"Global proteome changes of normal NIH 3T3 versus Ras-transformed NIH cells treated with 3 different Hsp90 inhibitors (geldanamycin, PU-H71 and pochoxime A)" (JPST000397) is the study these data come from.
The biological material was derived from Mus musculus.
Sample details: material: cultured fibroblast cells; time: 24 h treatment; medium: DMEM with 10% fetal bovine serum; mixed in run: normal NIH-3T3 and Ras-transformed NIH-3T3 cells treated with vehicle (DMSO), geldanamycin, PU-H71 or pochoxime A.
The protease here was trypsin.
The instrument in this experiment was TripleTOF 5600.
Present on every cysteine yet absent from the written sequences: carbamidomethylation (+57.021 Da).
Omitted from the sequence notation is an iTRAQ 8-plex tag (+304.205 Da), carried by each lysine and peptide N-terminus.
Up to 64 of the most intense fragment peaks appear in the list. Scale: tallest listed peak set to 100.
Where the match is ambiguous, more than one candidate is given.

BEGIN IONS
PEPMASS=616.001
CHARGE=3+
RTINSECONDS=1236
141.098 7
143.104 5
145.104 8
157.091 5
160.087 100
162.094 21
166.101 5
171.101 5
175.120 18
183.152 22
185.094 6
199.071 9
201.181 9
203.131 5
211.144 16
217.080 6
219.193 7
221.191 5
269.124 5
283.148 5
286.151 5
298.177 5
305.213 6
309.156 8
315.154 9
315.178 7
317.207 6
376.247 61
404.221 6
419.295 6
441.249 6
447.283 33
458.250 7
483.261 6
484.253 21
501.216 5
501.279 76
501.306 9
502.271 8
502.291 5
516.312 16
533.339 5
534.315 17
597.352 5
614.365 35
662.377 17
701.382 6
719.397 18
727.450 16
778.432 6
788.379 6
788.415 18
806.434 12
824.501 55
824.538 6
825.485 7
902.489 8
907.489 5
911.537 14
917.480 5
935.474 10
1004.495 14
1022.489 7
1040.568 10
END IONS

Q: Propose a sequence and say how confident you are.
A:
1. AASQGSESPLLPTQR: 0.99

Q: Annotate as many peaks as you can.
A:
y1 175.120
y3 404.221
y4 501.279
y5 614.365
y6 727.450
y7 824.501
y8 911.537
y9 1040.568
b1 376.247
b2 447.283
b3 534.315
b4 662.377
b5 719.397
b6 806.434
b7 935.474
b8 1022.489
y2-NH3 286.151
y4-H2O 483.261
y4-NH3 484.253
b3-H2O 516.312
b5-H2O 701.382
b6-H2O 788.415
b7-H2O 917.480
b8-H2O 1004.495
a2 419.295
a6 778.432
SP internal 185.094
SE-H2O internal 199.071
PL internal 211.144
SE internal 217.080
SPL internal 298.177
whole tag 305.213

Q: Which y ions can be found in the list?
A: y1, y3, y4, y5, y6, y7, y8 and y9.